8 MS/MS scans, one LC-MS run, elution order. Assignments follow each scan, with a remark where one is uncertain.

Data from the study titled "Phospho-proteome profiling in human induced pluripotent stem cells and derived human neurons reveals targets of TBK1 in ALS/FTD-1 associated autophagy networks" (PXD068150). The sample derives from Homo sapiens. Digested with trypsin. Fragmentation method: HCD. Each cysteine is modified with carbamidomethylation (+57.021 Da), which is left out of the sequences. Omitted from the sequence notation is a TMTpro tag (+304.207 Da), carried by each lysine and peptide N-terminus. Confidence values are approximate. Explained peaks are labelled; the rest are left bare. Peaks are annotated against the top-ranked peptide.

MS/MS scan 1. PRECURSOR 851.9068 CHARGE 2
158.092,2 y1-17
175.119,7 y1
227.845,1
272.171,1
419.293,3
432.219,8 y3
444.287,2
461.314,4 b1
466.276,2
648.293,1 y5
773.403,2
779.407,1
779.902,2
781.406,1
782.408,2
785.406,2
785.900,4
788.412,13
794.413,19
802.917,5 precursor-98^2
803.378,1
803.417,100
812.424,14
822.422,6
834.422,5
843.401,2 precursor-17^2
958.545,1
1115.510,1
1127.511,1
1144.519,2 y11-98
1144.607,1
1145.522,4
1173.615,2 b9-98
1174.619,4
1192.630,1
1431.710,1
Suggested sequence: RPGS(+79.97)VSSTDQER (long shot); alternatively RPGSVSS(+79.97)TDQER (long shot); alternatively RPGSVS(+79.97)STDQER (long shot)
Same sequence; the site is what is uncertain.
Protein's organism: Homo sapiens

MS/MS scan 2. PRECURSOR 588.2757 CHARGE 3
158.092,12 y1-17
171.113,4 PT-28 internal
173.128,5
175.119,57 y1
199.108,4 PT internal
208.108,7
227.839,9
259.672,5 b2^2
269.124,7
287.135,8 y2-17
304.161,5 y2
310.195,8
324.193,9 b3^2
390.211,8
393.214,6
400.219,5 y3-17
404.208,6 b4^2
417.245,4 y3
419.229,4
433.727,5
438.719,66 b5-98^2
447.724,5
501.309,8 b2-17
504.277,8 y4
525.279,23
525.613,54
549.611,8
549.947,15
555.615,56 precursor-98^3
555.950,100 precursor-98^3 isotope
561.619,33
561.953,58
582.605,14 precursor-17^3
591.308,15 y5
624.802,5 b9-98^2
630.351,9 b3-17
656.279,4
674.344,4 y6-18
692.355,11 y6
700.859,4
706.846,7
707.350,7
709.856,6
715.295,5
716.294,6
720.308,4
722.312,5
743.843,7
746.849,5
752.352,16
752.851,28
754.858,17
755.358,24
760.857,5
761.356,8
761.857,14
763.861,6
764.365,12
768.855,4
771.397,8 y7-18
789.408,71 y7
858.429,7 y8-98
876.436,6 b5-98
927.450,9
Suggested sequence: GRECS(+79.97)PTSSLER (near certain)
Cleavages seen: 10 of 11
Protein's organism: Homo sapiens

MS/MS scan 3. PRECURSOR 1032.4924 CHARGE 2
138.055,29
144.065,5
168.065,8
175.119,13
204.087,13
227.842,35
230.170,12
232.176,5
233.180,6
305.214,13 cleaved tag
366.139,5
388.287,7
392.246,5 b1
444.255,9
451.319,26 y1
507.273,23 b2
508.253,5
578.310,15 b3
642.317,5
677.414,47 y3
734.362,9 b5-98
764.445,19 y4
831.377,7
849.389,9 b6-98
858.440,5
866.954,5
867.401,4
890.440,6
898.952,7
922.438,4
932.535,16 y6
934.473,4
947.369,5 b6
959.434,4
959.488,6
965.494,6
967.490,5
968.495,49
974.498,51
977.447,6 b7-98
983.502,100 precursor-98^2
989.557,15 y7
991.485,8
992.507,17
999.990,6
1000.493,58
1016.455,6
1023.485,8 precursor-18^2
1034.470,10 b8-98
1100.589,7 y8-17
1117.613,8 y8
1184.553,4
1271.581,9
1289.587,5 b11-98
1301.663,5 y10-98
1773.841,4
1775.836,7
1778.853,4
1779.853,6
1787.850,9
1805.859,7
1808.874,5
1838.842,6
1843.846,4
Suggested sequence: SDASS(+79.97)DQGPASPEK (toss-up); alternatively SDAS(+79.97)SDQGPASPEK (toss-up)
Same sequence; the site is what is uncertain.
Protein's organism: Homo sapiens

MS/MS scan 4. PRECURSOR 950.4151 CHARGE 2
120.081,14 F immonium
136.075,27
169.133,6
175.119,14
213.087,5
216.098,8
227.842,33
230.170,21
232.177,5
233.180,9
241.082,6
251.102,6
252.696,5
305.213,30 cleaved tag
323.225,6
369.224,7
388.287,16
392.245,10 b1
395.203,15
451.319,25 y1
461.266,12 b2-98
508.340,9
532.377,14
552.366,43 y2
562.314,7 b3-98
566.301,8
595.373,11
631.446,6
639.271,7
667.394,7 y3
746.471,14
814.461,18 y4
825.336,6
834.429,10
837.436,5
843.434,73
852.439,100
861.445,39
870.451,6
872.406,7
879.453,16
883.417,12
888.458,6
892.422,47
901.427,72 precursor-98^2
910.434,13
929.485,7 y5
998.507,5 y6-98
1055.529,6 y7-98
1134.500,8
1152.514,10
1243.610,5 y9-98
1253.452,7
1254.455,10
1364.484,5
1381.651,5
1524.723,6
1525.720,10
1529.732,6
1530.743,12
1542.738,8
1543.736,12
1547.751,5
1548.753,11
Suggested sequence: SS(+79.97)TSGS(+79.97)DFDTK (very likely); alternatively SS(+79.97)TS(+79.97)GSDFDTK (long shot)
Same sequence; the site is what is uncertain.
Cleavages seen: 6 of 10
Protein's organism: Homo sapiens

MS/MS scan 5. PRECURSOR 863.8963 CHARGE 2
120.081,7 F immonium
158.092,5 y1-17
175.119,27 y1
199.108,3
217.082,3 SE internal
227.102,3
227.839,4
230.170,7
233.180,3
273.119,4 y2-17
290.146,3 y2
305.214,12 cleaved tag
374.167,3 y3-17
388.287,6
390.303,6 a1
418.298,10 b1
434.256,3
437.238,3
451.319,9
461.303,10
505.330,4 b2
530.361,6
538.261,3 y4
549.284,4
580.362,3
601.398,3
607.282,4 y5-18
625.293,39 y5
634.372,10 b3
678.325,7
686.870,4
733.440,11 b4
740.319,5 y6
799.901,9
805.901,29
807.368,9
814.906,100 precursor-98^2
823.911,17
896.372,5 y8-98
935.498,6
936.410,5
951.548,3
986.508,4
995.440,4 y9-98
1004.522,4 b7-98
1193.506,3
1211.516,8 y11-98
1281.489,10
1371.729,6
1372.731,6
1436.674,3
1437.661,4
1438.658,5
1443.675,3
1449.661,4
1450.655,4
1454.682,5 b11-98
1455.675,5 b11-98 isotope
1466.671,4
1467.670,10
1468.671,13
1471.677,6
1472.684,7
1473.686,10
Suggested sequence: ISEVSS(+79.97)DSFTDR (toss-up); alternatively ISEVS(+79.97)SDSFTDR (toss-up)
Same sequence; the site is what is uncertain.
Protein's organism: Homo sapiens

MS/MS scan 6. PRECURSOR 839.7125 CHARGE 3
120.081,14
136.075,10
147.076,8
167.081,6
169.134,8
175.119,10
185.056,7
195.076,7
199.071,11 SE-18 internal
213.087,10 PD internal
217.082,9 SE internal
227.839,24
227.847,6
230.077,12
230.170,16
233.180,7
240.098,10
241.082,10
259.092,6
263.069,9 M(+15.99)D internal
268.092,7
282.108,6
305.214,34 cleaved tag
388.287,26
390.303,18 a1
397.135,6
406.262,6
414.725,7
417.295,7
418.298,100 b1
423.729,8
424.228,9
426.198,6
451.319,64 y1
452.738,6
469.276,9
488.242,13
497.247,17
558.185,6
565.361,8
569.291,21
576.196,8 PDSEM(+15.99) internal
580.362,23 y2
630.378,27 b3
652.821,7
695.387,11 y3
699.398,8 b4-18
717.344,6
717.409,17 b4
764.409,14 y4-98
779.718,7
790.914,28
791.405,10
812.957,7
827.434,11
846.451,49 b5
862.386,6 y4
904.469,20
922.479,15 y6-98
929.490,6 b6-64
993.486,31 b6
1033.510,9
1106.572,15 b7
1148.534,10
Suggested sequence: IPDSEM(+15.99)LM(+15.99)DEGTS(+79.97)DEK (near certain)
Cleavages seen: 10 of 15
Protein's organism: Homo sapiens

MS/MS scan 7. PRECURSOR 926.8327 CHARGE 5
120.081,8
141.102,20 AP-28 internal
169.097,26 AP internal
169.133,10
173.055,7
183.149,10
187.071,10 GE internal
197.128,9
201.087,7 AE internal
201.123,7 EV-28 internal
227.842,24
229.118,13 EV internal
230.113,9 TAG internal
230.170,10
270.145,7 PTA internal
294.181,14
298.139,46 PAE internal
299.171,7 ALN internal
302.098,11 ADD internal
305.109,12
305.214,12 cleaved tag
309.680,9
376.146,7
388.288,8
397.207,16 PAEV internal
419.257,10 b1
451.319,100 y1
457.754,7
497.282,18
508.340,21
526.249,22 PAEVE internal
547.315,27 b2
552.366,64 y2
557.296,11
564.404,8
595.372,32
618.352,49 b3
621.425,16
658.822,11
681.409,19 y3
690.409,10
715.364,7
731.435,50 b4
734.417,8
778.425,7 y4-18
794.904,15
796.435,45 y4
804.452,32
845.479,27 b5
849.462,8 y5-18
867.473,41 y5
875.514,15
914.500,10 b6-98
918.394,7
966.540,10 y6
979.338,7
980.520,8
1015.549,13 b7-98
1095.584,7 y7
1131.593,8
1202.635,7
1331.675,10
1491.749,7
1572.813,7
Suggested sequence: NQALNS(+79.97)TNGELNADDPTAGHS(+79.97)NAPITAPAEVEVADETK (toss-up); alternatively NQALNS(+79.97)TNGELNADDPTAGHSNAPIT(+79.97)APAEVEVADETK (long shot); alternatively NQALNS(+79.97)TNGELNADDPT(+79.97)AGHSNAPITAPAEVEVADETK (long shot)
Same sequence; the site is what is uncertain.
Protein's organism: Homo sapiens

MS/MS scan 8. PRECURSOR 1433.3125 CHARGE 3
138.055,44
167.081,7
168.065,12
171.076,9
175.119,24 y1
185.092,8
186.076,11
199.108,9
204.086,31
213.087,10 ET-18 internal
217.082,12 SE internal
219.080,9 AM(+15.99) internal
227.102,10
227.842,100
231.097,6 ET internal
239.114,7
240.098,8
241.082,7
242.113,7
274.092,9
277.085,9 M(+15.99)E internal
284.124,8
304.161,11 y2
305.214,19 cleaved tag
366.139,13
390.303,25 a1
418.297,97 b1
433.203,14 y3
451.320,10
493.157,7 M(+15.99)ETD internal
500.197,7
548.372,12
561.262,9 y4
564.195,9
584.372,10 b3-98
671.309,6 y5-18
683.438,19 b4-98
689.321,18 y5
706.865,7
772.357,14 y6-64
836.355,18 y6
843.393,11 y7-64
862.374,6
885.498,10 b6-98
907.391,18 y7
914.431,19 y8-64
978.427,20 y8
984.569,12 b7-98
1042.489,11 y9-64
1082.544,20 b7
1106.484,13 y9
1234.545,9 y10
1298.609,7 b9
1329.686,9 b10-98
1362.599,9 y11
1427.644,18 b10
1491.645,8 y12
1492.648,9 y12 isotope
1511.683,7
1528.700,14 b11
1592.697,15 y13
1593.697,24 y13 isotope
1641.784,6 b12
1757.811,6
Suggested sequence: LPS(+79.97)VSDVSEETLTSEAAM(+15.99)ETDITEQQQAAM(+15.99)QQEER (likely); alternatively LPSVS(+79.97)DVSEETLTSEAAM(+15.99)ETDITEQQQAAM(+15.99)QQEER (long shot)
Same sequence; the site is what is uncertain.
Protein's organism: Homo sapiens